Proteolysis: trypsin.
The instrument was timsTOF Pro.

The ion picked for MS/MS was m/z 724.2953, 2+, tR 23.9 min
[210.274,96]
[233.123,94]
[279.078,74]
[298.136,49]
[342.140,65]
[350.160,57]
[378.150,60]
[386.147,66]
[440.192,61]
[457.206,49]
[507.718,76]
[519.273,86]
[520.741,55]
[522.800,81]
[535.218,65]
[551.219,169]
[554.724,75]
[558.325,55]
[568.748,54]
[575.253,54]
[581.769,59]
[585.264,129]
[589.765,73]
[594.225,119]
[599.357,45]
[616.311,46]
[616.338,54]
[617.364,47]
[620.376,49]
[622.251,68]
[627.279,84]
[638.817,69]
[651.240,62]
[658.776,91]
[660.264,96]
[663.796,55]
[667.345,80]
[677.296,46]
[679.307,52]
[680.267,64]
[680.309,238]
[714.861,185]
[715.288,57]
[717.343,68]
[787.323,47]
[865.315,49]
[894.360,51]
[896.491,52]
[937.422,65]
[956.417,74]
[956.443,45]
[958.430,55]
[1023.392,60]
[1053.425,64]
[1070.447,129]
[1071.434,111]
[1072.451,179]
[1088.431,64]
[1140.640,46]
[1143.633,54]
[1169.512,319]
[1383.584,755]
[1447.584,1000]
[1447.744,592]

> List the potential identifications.
MM[Oxidation]VDEFC[Carbamidomethyl]KDEK [90%] or M[Oxidation]MVDEFC[Carbamidomethyl]KDEK [5%]

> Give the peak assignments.
519.273 -> y4, 679.307 -> y5, 1070.447 -> y8, 1169.512 -> y9, 585.264 -> y9++, 658.776 -> y10++, 378.150 -> b3, 651.240 -> b10++, 1053.425 -> y8-NH3, 865.315 -> b7-CH4SO, 350.160 -> a3, 715.288 -> p-H2O++, 1447.584 -> p